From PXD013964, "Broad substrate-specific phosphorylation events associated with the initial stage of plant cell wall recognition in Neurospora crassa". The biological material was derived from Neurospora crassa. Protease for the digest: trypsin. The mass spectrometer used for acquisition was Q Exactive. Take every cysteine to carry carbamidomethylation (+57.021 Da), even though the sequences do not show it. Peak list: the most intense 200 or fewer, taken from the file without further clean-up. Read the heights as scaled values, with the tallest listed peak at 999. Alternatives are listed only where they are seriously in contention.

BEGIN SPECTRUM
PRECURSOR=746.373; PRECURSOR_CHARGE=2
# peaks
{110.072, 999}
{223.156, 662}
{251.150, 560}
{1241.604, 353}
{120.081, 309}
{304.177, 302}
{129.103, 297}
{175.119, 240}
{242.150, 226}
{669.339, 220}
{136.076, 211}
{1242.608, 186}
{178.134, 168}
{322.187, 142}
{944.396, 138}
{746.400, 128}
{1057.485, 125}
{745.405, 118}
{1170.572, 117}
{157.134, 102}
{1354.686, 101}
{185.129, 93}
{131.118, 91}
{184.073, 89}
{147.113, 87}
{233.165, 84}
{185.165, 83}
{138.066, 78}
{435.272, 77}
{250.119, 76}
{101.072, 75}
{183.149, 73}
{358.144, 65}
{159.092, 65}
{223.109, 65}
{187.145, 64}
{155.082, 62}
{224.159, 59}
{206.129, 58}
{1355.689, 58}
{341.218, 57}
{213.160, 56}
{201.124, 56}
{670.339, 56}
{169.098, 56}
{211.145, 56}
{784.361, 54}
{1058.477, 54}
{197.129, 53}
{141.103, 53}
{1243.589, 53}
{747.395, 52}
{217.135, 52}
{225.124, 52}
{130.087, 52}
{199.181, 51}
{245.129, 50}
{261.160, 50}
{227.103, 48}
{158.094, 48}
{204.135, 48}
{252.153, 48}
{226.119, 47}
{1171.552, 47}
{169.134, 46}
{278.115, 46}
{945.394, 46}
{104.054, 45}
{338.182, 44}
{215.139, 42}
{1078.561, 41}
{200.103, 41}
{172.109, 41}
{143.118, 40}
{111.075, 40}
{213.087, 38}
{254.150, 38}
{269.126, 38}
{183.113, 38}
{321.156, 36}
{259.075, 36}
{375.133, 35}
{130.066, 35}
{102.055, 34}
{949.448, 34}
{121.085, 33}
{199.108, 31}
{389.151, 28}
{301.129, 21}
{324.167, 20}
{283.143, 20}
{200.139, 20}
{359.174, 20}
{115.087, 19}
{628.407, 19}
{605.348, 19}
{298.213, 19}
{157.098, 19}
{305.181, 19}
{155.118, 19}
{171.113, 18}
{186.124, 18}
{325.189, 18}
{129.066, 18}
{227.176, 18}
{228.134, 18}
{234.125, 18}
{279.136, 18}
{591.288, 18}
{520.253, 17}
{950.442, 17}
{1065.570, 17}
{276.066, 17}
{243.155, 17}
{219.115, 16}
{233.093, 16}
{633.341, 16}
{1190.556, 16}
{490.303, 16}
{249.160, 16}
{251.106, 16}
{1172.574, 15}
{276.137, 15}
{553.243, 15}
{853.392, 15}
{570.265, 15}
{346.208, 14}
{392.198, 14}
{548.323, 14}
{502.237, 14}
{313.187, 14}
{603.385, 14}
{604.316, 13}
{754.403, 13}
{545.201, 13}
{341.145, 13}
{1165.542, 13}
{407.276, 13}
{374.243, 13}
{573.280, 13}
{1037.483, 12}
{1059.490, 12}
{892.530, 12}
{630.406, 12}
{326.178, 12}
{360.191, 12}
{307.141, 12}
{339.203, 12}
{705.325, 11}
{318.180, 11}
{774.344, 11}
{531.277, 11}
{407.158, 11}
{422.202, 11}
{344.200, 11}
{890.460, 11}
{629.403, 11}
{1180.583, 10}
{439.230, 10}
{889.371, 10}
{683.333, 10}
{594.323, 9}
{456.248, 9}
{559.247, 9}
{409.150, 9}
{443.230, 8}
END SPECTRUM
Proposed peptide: HLALLCDVMTYR
ID confidence: 99%
Mods: only the fixed ones
Chemical formula: C65H106N18O18S2
Theoretical neutral mass: 1490.7374 Da
Explained intensity: 52%
Backbone bonds with an ion: 11 of 11
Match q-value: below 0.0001
Source protein: DNA-directed RNA polymerase subunit (NCU02103, Q7SDN0)
Position in protein: 1395-1406
Protein's organism: Neurospora crassa
Precursor neutral mass: 1490.731 Da
Order taken from the database: none
Peak annotations:
104.054: M immonium
110.072: H immonium
111.075: H immonium isotope
136.076: Y immonium
157.134: int. LA-CO
158.094: y1-NH3
175.119: y1
185.129: int. LA
199.181: int. LL-CO
223.156: a2
224.159: a2 isotope
227.176: int. LL
251.150: b2
252.153: b2 isotope
276.066: int. CD
298.213: int. LAL
304.177: b3-H2O
305.181: b3-H2O isotope
321.156: y2-NH3
322.187: b3
338.182: y2
375.133: int. CDV
389.151: int. LCD
407.276: a4
422.202: y3-NH3
435.272: b4
439.230: y3
502.237: int. LLCD
553.243: y4-NH3
570.265: y4
669.339: y5
670.339: y5 isotope
784.361: y6
944.396: y7
945.394: y7 isotope
1057.485: y8
1170.572: y9
1241.604: y10
1242.608: y10 isotope
1354.686: y11
1355.689: y11 isotope